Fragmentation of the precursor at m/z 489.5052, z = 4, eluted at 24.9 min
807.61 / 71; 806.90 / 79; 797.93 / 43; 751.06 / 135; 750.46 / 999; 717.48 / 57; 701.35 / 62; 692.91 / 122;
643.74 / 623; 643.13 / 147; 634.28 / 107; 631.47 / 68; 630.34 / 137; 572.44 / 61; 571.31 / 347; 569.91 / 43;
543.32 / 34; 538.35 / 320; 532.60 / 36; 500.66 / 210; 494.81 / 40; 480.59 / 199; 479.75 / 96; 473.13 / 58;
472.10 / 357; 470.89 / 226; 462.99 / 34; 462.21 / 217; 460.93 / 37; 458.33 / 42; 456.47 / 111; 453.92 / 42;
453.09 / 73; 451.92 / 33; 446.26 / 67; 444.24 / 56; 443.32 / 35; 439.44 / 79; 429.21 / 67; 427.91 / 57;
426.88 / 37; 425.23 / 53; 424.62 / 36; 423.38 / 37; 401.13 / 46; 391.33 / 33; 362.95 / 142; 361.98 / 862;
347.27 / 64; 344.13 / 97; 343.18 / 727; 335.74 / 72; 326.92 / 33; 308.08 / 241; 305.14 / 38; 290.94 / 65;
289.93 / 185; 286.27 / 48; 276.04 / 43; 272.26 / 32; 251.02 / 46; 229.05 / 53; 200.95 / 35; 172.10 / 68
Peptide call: EASKGRNPSTGAEVDIPAR
Estimated probability: 0.90
Calculated monoisotopic mass: 1953.9868 Da; Error: +2.5 ppm; Intensity explained: 42%; Bond coverage: 6 of 18; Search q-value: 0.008; Observed mass: 1953.992 Da; Stretches of unproven order: E1-A2, S3-G11, A12-E13, P17-R19
Marked peaks: 200.95 -> b2 | 343.18 -> y3 | 500.66 -> b15+++ | 538.35 -> b16+++ | 543.32 -> b11++ | 571.31 -> y5 | 572.44 -> y5 isotope | 634.28 -> b13-H2O++ | 643.74 -> b13++ | 692.91 -> b14++ | 750.46 -> b15++ | 806.90 -> b16++

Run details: For digestion, trypsin was used. Acquisition instrument: LTQ Orbitrap Elite. Fragments were measured at unit resolution, so match them within 0.5 m/z.